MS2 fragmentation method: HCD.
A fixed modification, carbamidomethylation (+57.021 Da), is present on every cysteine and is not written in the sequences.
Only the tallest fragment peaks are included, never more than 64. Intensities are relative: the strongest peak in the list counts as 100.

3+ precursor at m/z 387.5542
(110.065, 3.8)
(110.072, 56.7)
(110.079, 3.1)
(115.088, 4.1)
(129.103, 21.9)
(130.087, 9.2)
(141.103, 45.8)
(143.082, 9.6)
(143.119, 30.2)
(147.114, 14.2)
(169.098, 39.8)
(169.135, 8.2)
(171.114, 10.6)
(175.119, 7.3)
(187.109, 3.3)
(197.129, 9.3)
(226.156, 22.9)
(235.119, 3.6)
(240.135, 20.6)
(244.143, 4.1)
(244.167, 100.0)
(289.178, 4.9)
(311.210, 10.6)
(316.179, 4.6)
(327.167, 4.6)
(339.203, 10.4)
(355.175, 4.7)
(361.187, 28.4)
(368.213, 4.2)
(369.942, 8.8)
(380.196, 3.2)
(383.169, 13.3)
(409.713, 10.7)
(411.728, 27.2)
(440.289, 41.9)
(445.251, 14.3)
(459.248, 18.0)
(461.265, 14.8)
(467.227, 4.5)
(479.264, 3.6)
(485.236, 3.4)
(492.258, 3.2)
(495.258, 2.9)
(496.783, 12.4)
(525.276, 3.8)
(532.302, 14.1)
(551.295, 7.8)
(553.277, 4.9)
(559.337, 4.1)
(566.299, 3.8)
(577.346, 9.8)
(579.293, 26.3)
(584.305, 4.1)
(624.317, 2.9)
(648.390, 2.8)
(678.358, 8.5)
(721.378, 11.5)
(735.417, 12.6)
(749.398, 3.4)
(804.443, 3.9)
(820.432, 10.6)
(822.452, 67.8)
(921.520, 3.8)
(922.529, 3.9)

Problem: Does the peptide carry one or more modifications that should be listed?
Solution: Modifications to report: none.

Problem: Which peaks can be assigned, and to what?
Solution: 110.072 -> H immonium, 115.088 -> int AA-28, 129.103 -> y1-18, 130.087 -> y1-17, 141.103 -> a2, 143.082 -> int AA, 143.119 -> int AV-28, 147.114 -> y1, 169.098 -> b2, 169.135 -> int PV-28, 171.114 -> int AV, 187.109 -> int VS, 197.129 -> int PV, 226.156 -> y2-18, 235.119 -> int HP, 240.135 -> b3, 244.167 -> y2, 289.178 -> y5^2, 311.210 -> a4, 339.203 -> b4, 361.187 -> b8^2, 368.213 -> y7^2, 383.169 -> int SSAH, 409.713 -> b9^2, 411.728 -> y8^2, 440.289 -> y4, 459.248 -> b10^2, 461.265 -> y9^2, 495.258 -> b6-18, 496.783 -> y10^2, 532.302 -> y11^2, 566.299 -> b7-18, 577.346 -> y5, 584.305 -> b7, 648.390 -> y6, 735.417 -> y7, 804.443 -> y8-18, 822.452 -> y8, 921.520 -> y9, 922.529 -> y9+i

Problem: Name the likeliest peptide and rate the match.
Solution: PAAVSSAHPVPK
Reliability: high

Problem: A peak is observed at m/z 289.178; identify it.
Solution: m/z 289.178 = y5^2; the last 5 residues (HPVPK), charge 2+.

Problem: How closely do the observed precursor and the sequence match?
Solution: Using the theoretical m/z of 387.5523, one obtains an error of +5.0 ppm.

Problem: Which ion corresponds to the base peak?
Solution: mz=244.167; ion=y2; description=the last 2 residues (PK), charge 1+